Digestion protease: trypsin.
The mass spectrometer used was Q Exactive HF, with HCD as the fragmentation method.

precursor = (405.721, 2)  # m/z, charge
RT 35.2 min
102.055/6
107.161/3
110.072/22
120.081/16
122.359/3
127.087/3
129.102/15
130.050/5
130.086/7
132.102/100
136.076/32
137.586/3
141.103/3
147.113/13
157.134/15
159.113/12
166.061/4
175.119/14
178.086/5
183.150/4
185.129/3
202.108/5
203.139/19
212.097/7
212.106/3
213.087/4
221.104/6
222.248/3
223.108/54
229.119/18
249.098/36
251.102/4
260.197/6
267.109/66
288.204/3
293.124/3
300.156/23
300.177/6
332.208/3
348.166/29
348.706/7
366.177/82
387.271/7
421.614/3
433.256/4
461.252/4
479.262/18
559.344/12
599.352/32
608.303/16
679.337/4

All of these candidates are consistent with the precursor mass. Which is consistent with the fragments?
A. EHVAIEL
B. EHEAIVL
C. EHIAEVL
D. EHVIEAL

D fits best. How many b and y ions does each candidate match? 4 for A, 3 for B, 3 for C and 7 for D.

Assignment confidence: 95%
Matched peaks: 132.102 is y1 +L | 203.139 is y2 +A | 267.109 is b2 +EH | 366.177 is b3 +V | 479.262 is b4 +I | 608.303 is b5 +E | 679.337 is b6 +A | 185.129 is y2-H2O | 249.098 is b2-H2O | 348.166 is b3-H2O | 461.252 is b4-H2O | 102.055 is a1 | 110.072 is imm H